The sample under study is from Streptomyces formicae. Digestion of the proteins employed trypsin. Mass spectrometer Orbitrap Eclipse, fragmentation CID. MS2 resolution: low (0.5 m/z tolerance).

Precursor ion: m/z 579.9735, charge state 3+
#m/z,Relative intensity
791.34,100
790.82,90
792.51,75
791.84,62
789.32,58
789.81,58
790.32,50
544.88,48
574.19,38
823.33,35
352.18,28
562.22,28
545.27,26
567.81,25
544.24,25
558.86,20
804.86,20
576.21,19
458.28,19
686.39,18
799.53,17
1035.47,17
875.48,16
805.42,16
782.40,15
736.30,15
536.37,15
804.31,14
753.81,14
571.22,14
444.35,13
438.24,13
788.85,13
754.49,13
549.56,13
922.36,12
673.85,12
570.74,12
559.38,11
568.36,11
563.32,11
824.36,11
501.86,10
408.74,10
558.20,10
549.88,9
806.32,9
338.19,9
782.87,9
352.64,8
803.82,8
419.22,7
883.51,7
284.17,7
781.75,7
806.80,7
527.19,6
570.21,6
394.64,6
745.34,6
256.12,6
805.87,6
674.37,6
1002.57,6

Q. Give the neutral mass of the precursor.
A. Result 1736.899 Da; calc: (m/z − 1.00728) × 3.

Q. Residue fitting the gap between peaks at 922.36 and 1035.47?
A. That is a gap of 113.11, so it matches leucine or isoleucine (L/I) (residue mass 113.08).

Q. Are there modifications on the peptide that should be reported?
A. Yes, it bears a TMTpro tag on the N-terminus, carbamidomethylation on C7 and carbamidomethylation on C10.

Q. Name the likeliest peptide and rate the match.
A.
#1 (+304.21)-RLEIVSC(+57.02)PSC(+57.02)GR: near certain

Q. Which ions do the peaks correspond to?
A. 576.21 [y5]; 736.30 [y6]; 823.33 [y7]; 922.36 [y8]; 1035.47 [y9]; 352.18 [b3^2]; 408.74 [b4^2]; 458.28 [b5^2]; 1002.57 [b6]; 501.86 [b6^2]; 673.85 [b9^2]; 753.81 [b10^2]; 782.40 [b11^2]; 558.20 [y5-18]; 686.39 [b3-17]; 799.53 [b4-17]; 824.36 [y7 iso1]